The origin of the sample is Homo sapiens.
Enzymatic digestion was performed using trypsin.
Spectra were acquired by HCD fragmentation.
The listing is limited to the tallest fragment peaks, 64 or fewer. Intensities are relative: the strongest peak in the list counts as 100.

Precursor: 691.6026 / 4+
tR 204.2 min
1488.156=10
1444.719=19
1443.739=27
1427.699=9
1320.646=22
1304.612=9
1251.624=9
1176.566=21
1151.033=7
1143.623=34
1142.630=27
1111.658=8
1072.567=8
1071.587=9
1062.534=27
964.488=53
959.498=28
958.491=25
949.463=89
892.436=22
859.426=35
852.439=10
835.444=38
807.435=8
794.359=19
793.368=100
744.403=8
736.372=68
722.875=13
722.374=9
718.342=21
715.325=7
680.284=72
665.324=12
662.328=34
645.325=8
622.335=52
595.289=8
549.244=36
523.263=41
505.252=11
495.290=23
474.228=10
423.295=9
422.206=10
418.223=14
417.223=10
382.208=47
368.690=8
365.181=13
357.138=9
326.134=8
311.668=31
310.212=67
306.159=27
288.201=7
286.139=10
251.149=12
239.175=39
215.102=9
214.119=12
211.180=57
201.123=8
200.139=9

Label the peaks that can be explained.
m/z 306.159: y2
m/z 549.244: y4
m/z 680.284: y5
m/z 793.368: y6
m/z 892.436: y7
m/z 949.463: y8
m/z 1062.534: y9
m/z 1443.739: y13
m/z 722.374: y13^2
m/z 251.149: b2
m/z 523.263: b5
m/z 622.335: b6
m/z 311.668: b6^2
m/z 736.372: b7
m/z 368.690: b7^2
m/z 835.444: b8
m/z 418.223: b8^2
m/z 964.488: b9
m/z 1320.646: b13
m/z 505.252: b5-H2O
m/z 474.228: b9-NH3^2
m/z 201.123: internal TV
m/z 214.119: internal VN
m/z 215.102: internal VD
m/z 286.139: internal VDA
m/z 382.208: internal PGLN
m/z 495.290: internal PGLNL
m/z 722.875: y13^2 M+1

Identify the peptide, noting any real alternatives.
* HLGNTVNVEVDAAPGLNLGVIMNEMR 99%

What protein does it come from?
Keratin, type I cytoskeletal 20 (KRT20, P35900), residues 218 to 243.

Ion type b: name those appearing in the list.
b2, b5, b6, b7, b8, b9 and b13.